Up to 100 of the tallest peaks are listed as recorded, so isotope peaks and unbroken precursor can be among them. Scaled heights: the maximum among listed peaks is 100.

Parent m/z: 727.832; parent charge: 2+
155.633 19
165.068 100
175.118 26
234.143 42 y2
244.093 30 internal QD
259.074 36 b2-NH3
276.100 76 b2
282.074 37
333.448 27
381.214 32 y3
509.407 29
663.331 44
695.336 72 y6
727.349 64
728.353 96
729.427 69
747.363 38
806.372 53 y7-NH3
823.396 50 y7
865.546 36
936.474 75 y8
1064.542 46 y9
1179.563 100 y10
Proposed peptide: M(ox)QDQLQAQDFSK
P(correct): 99%
Mods: oxidation on M1 | Molecular formula: C60H95N17O23S | Calculated mass: 1453.6507 Da | Bond coverage: 7 of 11 | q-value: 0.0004 | Organism: Homo sapiens | Neutral mass: 1453.649 Da | Order not shown by the fragments: M1-Q2, A7-D9, S11-K12

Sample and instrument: Sample: Homo sapiens. Experimental condition: material: kidney allograft glomeruli (laser-microdissected, FFPE). The proteins were cleaved with trypsin. The experiment used Q Exactive as its mass spectrometer.